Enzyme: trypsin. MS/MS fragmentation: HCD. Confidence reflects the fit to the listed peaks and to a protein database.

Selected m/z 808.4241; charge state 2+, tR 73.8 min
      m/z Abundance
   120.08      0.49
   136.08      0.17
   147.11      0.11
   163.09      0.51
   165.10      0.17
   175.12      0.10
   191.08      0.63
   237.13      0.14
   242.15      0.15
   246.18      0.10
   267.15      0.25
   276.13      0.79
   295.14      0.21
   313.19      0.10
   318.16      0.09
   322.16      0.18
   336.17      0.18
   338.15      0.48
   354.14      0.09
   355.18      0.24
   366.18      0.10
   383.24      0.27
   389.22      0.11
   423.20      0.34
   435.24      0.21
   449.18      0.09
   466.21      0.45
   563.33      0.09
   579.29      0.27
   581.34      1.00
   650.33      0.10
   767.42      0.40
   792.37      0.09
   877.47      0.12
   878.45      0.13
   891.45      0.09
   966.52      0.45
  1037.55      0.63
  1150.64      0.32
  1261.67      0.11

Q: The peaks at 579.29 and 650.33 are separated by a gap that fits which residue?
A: Here the gap is 71.04, a match for alanine (A) with its residue mass of 71.04.

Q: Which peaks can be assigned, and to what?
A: 147.11 y(1) +K, 246.18 y(2) +V, 383.24 y(3) +H, 581.34 y(5) +PT, 767.42 y(6) +W, 966.52 y(8) +AQ, 1037.55 y(9) +A, 1150.64 y(10) +L, 191.08 b(1) +[+43.0058]-F, 338.15 b(2) +F, 466.21 b(3) +Q, 579.29 b(4) +L, 650.33 b(5) +A, 563.33 y(5)-H2O, 877.47 y(7)-H2O, 878.45 y(7)-NH3, 1261.67 y(11)-NH3, 449.18 b(3)-NH3, 163.09 a(1), 237.13 HV internal, 242.15 QL internal, 276.13 FQ internal, 313.19 QLA internal, 318.16 PTH-H2O internal, 336.17 PTH internal, 389.22 FQL internal, 435.24 PTHV internal, 120.08 immonium F

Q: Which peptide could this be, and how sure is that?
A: [+43.0058]-FFQLAAQWPTHVK
ID confidence: confident, 99%